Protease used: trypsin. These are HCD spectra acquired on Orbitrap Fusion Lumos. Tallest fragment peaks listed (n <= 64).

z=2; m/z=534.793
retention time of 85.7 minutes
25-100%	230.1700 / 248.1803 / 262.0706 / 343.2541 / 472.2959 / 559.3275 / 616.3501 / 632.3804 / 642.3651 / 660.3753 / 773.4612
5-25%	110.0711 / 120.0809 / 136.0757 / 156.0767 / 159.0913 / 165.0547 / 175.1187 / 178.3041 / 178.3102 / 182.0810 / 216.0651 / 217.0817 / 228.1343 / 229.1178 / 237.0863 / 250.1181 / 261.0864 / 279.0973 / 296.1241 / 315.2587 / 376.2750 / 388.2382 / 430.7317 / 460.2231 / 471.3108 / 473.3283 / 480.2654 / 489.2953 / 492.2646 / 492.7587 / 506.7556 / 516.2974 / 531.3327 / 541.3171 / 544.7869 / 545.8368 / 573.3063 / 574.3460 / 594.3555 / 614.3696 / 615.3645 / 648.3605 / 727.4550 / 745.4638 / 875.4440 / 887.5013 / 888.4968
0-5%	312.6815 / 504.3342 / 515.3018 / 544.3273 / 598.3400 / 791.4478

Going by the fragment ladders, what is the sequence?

Neutral precursor mass: 1067.571 Da, from m/z 534.793 at charge 2+.

b ions, from the N-terminus, starting at a proton (1.007):
b1 343.2541: +342.2468 = L/I with the terminal +229.16
b2 472.2959: +129.0418 = E
b3 559.3275: +87.0316 = S
b4 660.3753: +101.0478 = T
b5 773.4612: +113.0859 = L/I
b6 887.5013: +114.0401 = N
Step from the final b ion to the whole peptide (MH+ - H2O): 163.07 = Y

Calculated mass 1067.570 Da; matched peptide (tmt)-LESTLNY. The masses do not tell L from I, so that choice is not read from the ladders.

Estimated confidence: near certain
Marked peaks:
- imm(Y), 136.08
- y1, 182.08
- int ES, 217.08
- int LN, 228.13
- cleaved tag, 230.17
- y2-NH3, 279.10
- y2, 296.12
- a1, 315.26
- b1, 343.25
- b2, 472.30
- a3, 531.33
- b3-H2O, 541.32
- b3, 559.33
- a4, 632.38
- b4-H2O, 642.37
- b4, 660.38
- a5, 745.46
- b5, 773.46
- b6, 887.50
- b6 iso1, 888.50